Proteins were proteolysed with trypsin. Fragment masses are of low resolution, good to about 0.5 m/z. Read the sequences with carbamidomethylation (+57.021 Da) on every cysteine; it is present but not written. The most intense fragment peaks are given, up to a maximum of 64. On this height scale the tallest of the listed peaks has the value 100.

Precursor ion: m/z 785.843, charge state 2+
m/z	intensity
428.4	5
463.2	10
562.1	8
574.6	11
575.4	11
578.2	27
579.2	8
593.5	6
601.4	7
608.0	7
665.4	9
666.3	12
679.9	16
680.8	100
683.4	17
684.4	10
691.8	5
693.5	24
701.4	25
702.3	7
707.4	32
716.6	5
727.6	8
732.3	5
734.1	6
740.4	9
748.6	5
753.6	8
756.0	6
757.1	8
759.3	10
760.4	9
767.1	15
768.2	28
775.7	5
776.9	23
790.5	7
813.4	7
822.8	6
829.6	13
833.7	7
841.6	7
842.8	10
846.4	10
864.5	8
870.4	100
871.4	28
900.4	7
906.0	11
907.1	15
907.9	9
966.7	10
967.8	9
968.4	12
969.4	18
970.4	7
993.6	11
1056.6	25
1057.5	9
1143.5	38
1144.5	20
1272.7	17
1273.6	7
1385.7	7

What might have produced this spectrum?
GQLESSVYEDQCR (near certain, 99%)

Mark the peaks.
y3+: 463.2
y4+: 578.2
y5+: 707.4
y6+: 870.4
y7+: 969.4
y8+: 1056.6
y9+: 1143.5
y10+: 1272.7
y11+: 1385.7
y11++: 693.5
b4+: 428.4
b7+: 701.4
b8+: 864.5
b9+: 993.6
b7-H2O+: 683.4
b8-H2O+: 846.4
precursor-H2O++: 776.9
y4+ iso1: 579.2
b7+ iso1: 702.3
y6+ iso1: 871.4
y7+ iso1: 970.4
y8+ iso1: 1057.5
y9+ iso1: 1144.5
y10+ iso1: 1273.6

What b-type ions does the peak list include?
b4, b7, b8 and b9.

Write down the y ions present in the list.
y3, y4, y5, y6, y7, y8, y9, y10 and y11.

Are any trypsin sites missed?
It has none.

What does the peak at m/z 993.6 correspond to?
m/z 993.6 is b9+: the first 9 residues (GQLESSVYE), charge 1+.